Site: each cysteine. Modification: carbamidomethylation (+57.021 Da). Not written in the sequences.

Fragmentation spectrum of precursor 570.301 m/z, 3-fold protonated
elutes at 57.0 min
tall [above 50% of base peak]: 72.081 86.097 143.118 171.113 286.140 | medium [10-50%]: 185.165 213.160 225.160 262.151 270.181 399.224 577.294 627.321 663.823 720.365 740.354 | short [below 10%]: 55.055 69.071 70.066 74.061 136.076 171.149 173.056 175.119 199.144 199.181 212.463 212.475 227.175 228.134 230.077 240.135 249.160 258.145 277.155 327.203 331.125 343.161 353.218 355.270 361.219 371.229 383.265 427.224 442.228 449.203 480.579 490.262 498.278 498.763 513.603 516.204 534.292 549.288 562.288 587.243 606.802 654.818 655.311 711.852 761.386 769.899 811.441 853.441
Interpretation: AVVINDTNAAIEHVSR 90%
PTMs: none; Bond coverage: 12 of 15; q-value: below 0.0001; Source protein: Pyruvate carboxylase (CNAG_05907, J9VP17); Residues: 1111-1126; Observed mass: 1707.881 Da; Order taken from the database: A1-V2, N8-A9, A10-I11
Fragment annotation: [(72.081, "imm(V)"), (74.061, "imm(T)"), (86.097, "imm(L/I)"), (143.118, "a_2"), (171.113, "b_2"), (171.149, "int VV-CO"), (175.119, "y_1"), (185.165, "int VI-CO"), (199.144, "int VV"), (213.160, "int VI"), (228.134, "int IN"), (230.077, "int ND"), (262.151, "y_2"), (270.181, "b_3"), (327.203, "int VIN"), (331.125, "int NDT"), (343.161, "int IND"), (355.270, "a_4"), (361.219, "y_3"), (383.265, "b_4"), (442.228, "int VIND"), (480.579, "y_13+++"), (498.278, "y_4"), (498.763, "y_9++"), (513.603, "y_14+++"), (549.288, "y_10++"), (606.802, "y_11++"), (627.321, "y_5"), (654.818, "y_12-H2O++"), (655.311, "y_12-NH3++"), (663.823, "y_12++"), (711.852, "y_13-NH3++"), (720.365, "y_13++"), (761.386, "y_14-NH3++"), (769.899, "y_14++"), (811.441, "y_7")]

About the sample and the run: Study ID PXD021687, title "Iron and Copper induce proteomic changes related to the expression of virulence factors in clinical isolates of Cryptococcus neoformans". The sample material stems from Cryptococcus neoformans VNI. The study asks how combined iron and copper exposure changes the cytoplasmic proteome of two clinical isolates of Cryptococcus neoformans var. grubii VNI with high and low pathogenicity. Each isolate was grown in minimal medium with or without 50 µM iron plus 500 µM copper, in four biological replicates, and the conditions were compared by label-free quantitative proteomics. Conditions of this sample: strain: clinical isolate 2807 (VNI); material: cytoplasmic protein extract of yeast cells; medium: minimal medium. Protein digestion was performed with trypsin. The mass spectrometer used for acquisition was Q Exactive HF.